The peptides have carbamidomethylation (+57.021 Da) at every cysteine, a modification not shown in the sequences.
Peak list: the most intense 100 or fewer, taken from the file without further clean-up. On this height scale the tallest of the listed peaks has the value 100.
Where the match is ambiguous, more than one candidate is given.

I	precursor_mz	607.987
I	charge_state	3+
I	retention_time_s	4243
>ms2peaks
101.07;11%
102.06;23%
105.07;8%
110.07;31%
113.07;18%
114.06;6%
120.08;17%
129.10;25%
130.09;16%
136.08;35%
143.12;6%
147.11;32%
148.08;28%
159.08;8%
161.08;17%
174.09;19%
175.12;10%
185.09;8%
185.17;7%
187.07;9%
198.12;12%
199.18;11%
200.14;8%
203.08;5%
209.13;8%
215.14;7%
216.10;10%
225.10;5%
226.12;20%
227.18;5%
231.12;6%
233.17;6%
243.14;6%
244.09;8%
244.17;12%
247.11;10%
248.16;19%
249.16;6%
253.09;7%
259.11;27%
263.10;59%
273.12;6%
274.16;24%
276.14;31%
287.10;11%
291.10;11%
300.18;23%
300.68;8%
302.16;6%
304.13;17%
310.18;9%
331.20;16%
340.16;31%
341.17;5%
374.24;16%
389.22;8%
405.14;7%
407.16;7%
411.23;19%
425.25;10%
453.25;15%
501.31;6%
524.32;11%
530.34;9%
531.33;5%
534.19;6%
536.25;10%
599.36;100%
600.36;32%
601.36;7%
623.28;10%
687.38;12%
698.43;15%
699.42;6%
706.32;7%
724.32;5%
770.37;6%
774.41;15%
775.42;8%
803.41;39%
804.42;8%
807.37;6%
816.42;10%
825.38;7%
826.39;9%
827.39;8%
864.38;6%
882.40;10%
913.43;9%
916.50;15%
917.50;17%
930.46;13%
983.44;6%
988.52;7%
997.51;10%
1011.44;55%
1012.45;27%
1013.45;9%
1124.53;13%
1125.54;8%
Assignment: (ac)-AAVDHSTTGEIVPQNIK, near certain
Calculated monoisotopic mass: 1820.9268 Da
Intensity explained: 41%
Bonds covered: 12 of 16
Species: Candida albicans
Precursor neutral mass: 1820.939 Da
Order taken from the database: V3-H5, P13-Q14, N15-I16
What each peak is:
* 147.11 = y1
* 374.24 = y3
* 599.36 = y5
* 300.18 = y5²⁺
* 698.43 = y6
* 114.06 = b1
* 185.09 = b2
* 536.25 = b5
* 623.28 = b6
* 724.32 = b7
* 825.38 = b8
* 882.40 = b9
* 1011.44 = b10
* 1124.53 = b11
* 129.10 = y1-H2O
* 130.09 = y1-NH3
* 706.32 = b7-H2O
* 807.37 = b8-H2O
* 864.38 = b9-H2O
* 983.44 = a10
* 340.16 = internal-PQN
* 453.25 = internal-PQNI
* 101.07 = Imm-Q
* 102.06 = Imm-E
* 110.07 = Imm-H
* 300.68 = y5²⁺ M+1
* 341.17 = internal-PQN M+1
* 600.36 = y5 M+1
* 601.36 = y5 M+2
* 699.42 = y6 M+1
* 1012.45 = b10 M+1
* 1013.45 = b10 M+2
* 1125.54 = b11 M+1

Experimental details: Sample source (organism): Candida albicans. The sample: material: isolated mitochondria; extract: FASP trypsin digest. Cleaved with trypsin. Fragmentation by HCD; spectra measured on LTQ Orbitrap Elite.